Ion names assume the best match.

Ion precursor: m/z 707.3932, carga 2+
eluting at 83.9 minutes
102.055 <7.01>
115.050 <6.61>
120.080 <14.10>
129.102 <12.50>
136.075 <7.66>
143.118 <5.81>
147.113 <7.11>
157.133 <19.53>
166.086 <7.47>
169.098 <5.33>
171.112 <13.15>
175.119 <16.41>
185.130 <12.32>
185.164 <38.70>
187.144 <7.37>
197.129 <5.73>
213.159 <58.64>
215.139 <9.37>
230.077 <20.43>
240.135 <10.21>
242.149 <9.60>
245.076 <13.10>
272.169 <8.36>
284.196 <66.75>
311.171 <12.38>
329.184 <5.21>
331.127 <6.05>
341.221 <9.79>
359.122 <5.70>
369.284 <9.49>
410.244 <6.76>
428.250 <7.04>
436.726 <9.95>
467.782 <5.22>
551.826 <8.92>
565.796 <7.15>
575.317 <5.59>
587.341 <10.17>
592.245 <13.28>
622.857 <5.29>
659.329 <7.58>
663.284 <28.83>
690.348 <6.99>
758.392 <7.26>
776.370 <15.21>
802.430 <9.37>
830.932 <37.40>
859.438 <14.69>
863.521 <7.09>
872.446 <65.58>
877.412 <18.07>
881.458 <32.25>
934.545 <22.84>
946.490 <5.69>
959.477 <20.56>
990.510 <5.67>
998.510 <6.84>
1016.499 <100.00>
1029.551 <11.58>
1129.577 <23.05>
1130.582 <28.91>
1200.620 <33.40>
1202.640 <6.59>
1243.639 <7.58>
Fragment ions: immonium E 102.055, immonium F 120.080, a2 143.118, b2 171.112, y1 175.119, b3 284.196, y10 2+ 565.796, y5 659.329, y6 758.392, y7 859.438, y9 1029.551, y10 1130.582
Sequences that fit:
1. VALTGLTVAEHFR, probability 0.90
Modifications: none; Error: -4.1 ppm; Share of listed intensity explained: 19%; Cleavages seen: 7 of 12; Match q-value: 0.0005; Order not shown by the fragments: V1-A2, G5-L6, A9-F12
Looks chimeric with: VLAIGSPAELSAER (2+, m/z 706.89): b2 213.159, y5 575.317, y8 872.446, y9 959.477, y10 1016.499, y11 1129.577, y12 1200.620

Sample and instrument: FASP (pure cultures, matrix 1) or S-Trap (matrices 2, 3) lysis and tryptic digestion, C18 desalting; peptides mixed at defined ratios; 1 µg on 75 cm C18 nanoLC, 140 min gradient, Orbitrap Exploris 480 DDA top15. The digesting enzyme was trypsin. Recorded with HCD fragmentation (instrument: Orbitrap Exploris 480).